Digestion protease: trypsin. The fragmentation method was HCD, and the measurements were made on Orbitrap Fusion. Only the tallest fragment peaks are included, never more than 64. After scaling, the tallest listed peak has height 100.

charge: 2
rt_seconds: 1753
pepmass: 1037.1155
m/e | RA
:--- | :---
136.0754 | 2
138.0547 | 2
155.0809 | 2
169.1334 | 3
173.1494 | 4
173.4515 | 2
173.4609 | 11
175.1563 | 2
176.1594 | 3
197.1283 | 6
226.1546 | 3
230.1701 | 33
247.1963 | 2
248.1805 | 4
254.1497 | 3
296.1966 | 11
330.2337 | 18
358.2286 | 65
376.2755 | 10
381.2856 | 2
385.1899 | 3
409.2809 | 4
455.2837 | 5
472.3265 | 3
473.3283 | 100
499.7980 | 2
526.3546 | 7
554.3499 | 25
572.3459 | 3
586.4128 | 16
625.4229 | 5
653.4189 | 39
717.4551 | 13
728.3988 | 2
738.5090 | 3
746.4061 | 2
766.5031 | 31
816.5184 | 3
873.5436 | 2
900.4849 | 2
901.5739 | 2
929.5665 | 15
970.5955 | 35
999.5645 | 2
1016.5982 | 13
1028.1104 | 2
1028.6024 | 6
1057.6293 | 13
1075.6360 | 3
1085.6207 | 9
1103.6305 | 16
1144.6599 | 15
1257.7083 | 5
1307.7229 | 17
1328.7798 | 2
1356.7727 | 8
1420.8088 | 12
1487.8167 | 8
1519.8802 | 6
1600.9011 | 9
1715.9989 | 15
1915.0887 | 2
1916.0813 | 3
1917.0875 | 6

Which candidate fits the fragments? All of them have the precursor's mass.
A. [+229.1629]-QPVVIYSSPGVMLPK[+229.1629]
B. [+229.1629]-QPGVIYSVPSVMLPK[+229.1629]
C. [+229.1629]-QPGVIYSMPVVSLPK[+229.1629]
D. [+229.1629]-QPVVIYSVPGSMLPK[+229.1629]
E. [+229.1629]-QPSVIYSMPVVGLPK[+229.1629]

Best fit: A

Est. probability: 99%
Annotation: {"473.3283": "y_2+", "358.2286": "b_1+", "653.4189": "b_4+", "970.5955": "y_7+", "230.1701": "whole tag", "766.5031": "b_5+", "554.3499": "b_3+", "330.2337": "a_1+", "1307.7229": "y_10+", "1103.6305": "b_8+", "586.4128": "y_3+", "929.5665": "b_6+", "1144.6599": "y_9+", "1715.9989": "y_14+", "1057.6293": "y_8+", "717.4551": "y_4+", "1016.5982": "b_7+", "1420.8088": "y_11+", "296.1966": "internal-PVV", "376.2755": "y_1+", "1085.6207": "b_8-H2O+", "1600.9011": "b_13+", "1487.8167": "b_12+", "1356.7727": "b_11+", "526.3546": "a_3+", "197.1283": "internal-PV", "1028.6024": "prec-NH3++", "1519.8802": "y_12+", "625.4229": "a_4+", "455.2837": "b_2+", "1257.7083": "b_10+", "409.2809": "internal-PVVI", "1075.6360": "a_8+", "254.1497": "internal-PGV", "572.3459": "internal-PVVIY", "738.5090": "a_5+", "816.5184": "y_5+", "385.1899": "internal-PGVM", "169.1334": "internal-PV-CO", "1328.7798": "a_11+", "873.5436": "y_6+", "999.5645": "b_7-NH3+", "1028.1104": "prec-H2O++", "136.0754": "immonium Y", "901.5739": "a_6+", "155.0809": "internal-PG"}